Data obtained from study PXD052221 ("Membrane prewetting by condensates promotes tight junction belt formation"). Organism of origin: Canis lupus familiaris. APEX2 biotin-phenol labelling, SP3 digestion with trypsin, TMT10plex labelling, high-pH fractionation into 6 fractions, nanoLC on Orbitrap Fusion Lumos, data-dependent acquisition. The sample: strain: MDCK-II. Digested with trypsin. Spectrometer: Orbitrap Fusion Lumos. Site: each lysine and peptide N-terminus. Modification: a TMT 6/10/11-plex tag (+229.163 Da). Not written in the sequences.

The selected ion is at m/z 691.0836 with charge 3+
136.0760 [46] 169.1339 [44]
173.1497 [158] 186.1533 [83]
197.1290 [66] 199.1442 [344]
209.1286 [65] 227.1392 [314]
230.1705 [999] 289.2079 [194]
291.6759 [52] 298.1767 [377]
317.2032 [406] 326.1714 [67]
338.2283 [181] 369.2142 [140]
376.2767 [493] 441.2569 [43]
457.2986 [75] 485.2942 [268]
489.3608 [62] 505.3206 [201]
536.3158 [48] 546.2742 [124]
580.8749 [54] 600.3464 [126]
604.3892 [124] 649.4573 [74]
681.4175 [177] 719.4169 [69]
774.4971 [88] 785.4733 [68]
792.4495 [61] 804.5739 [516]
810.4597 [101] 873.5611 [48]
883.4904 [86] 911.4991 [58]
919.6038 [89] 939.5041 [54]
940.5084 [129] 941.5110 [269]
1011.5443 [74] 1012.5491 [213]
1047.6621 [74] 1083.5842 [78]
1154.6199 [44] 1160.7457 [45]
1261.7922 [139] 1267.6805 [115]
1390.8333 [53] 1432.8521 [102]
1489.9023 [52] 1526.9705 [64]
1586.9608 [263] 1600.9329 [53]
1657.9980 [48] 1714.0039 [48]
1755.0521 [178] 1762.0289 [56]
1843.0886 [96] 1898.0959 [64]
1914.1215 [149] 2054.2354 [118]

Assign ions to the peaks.
376.2767 y1 +K; 804.5739 y3 +AK; 919.6038 y4 +D; 1047.6621 y5 +Q; 1160.7457 y6 +L; 580.8749 y6++; 1261.7922 y7 +T; 1390.8333 y8 +E; 1489.9023 y9 +V; 1586.9608 y10 +P; 1657.9980 y11 +A; 1755.0521 y12 +P; 317.2032 b1 +S; 485.2942 b3 +PA; 681.4175 b5 +PV; 810.4597 b6 +E; 911.4991 b7 +T; 1267.6805 b10 +LQD; 785.4733 y10-NH3++; 792.4495 b6-H2O; 289.2079 a1; 457.2986 a3; 326.1714 PVE internal; 230.1705 tag ion

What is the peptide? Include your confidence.
1. SPAPVETLQDAKK - 0.99

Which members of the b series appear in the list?
b1, b3, b5, b6, b7 and b10.

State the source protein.
LRR binding FLII interacting protein 1 (A0A8C0T4W0), residues 946 to 958; number of other genes with the same peptide: 17.